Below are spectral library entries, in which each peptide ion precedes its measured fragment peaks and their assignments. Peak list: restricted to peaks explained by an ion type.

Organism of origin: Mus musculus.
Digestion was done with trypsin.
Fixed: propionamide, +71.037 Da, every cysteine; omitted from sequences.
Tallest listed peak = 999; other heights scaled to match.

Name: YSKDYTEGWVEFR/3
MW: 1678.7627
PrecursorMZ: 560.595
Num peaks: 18
120.081 238 imm F
136.076 896 imm Y
158.092 183 y1-NH3
159.091 940 imm W
175.119 347 y1
216.113 114 int. GW-CO
223.110 95 a2
244.108 228 int. GW
286.153 101 int. WV
322.187 740 y2
433.221 105 y3-H2O
451.231 515 y3
476.210 107 b4-H2O
550.299 999 y4
718.362 90 y5-H2O
736.372 186 y5
793.400 368 y6
922.442 116 y7
Match confidence: very strong, 99%

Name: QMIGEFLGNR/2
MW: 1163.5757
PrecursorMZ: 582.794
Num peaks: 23
84.045 85 imm E-H2O
86.097 999 imm L/I
101.071 62 a1
102.055 67 imm E
112.087 73 imm R-NH3
120.081 111 imm F
158.094 52 y1-NH3
175.118 270 y1
187.071 52 int. GE
232.111 149 a2
242.095 268 b2-H2O
260.107 126 b2
300.155 54 int. IGE
334.139 67 int. GEF
346.182 133 y3
355.181 69 b3-H2O
356.163 112 b3-NH3
373.189 58 b3
459.269 91 y4
573.787 210 parent-H2O++
606.330 206 y5
792.397 500 y7
905.486 329 y8
Match confidence: very strong, 99%